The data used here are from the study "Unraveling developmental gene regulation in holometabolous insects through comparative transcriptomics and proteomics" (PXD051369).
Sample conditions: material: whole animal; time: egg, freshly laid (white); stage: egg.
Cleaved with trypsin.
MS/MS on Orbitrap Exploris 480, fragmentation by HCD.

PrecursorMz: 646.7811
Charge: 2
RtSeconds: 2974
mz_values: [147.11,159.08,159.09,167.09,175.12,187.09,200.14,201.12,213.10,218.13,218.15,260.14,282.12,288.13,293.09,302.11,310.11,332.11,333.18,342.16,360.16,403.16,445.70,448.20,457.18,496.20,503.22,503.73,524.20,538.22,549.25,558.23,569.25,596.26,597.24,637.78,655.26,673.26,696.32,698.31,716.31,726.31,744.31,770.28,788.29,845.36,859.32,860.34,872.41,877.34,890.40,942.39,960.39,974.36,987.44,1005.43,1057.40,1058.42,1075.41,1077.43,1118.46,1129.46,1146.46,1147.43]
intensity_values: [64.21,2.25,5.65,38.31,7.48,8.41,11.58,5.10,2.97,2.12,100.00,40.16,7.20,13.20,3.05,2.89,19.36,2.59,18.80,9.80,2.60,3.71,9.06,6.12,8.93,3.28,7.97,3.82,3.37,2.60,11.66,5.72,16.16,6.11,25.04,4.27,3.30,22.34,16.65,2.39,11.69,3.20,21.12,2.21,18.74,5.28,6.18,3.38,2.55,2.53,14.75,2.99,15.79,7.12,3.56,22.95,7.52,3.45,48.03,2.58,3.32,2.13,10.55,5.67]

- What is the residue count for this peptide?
  10 amino acid residues.

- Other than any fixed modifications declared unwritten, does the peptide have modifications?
  Yes. Modification(s): carbamidomethylation on H4.

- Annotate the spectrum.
  y1+ +K at 147.11, y2+ +A at 218.15, y3+ +D at 333.18, y4+ +D at 448.20, y5+ +T at 549.25, y6+ +F at 696.32, y7+ +H(+57.02) at 890.40, y7++ at 445.70, y8+ +D at 1005.43, y8++ at 503.22, y9++ +W at 596.26, b2+ +TW at 288.13, b3+ +D at 403.16, b4+ +H(+57.02) at 597.24, b5+ +F at 744.31, b6+ +T at 845.36, b7+ +D at 960.39, b8+ +D at 1075.41, b9+ +A at 1146.46, y2-H2O+ at 200.14, y2-NH3+ at 201.12, b8-H2O+ at 1057.40, a2+ at 260.14, a4+ at 569.25, a5+ at 716.31, internal DH(+57.02)-CO at 282.12, internal WD at 302.11, internal DH(+57.02) at 310.11, internal TDD at 332.11, internal H(+57.02)F at 342.16, internal DH(+57.02)F at 457.18, internal DH(+57.02)FT at 558.23, imm. W at 159.09

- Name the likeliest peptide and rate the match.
  TWDH(+57.02)FTDDAK
Estimated confidence: 0.90

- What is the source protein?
  Egg-specific protein (693022, Q17219), residues 160 to 169.